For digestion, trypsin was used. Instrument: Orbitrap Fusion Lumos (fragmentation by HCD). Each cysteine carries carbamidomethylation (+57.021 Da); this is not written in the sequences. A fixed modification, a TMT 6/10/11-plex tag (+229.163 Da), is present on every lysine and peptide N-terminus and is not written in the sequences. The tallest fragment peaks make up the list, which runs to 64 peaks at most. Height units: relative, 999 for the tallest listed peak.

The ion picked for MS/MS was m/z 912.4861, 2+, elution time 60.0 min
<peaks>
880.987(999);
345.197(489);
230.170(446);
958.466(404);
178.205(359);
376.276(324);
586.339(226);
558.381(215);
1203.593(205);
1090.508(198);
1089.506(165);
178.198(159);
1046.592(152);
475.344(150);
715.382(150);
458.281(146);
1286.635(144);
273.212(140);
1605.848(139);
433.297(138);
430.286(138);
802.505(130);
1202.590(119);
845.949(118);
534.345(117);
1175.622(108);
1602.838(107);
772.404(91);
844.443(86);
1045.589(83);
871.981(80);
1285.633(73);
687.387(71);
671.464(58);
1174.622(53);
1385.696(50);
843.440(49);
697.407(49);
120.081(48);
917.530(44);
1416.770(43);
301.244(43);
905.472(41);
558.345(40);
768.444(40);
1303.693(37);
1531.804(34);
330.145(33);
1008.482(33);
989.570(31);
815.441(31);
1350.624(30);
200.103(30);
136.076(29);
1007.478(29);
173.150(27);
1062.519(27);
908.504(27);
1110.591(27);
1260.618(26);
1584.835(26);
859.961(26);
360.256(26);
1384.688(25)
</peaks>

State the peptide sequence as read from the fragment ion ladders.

Taking the precursor at m/z 912.4861 with its charge of 2+, we get a neutral mass of 1822.958 Da.

b ladder, starting at 1.007 for a proton, read from the N-terminus:
b1 345.197: +344.190 = D with the terminal +229.16
b2 458.281: +113.084 = L/I
b3 586.339: +128.058 = Q
b4 715.382: +129.043 = E
b5 772.404: +57.022 = G
b6 843.440: +71.036 = A
b7 958.466: +115.026 = D
b8 1089.506: +131.040 = M
b9 1202.590: +113.084 = L/I
How far from the last b ion to MH+ minus water? 603.36 = a gap (residues unknown)

These steps get as far as DLQEGADML[603.36], leaving the gaps open. L is written for L/I.

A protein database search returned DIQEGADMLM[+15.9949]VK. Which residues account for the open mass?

603.36 = M[+15.9949]VK[+229.1629] (calculated 603.362)
The whole peptide comes to 1822.957 Da, against 1822.958 measured.

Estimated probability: 0.99
Labelled peaks: intact tag = 230.170; b1 = 345.197; y1 = 376.276; a2 = 430.286; b2 = 458.281; y2 = 475.344; a3 = 558.345; y3-CH4SO = 558.381; b3 = 586.339; y4-CH4SO = 671.464; a4 = 687.387; b4 = 715.382; b5 = 772.404; y5-CH4SO = 802.505; a6 = 815.441; b6 = 843.440; y6-CH4SO = 917.530; b7 = 958.466; y8-CH4SO = 1045.589; b8 = 1089.506; b8+i = 1090.508; b9 = 1202.590; b10-CH4SO = 1285.633; b11-CH4SO = 1384.688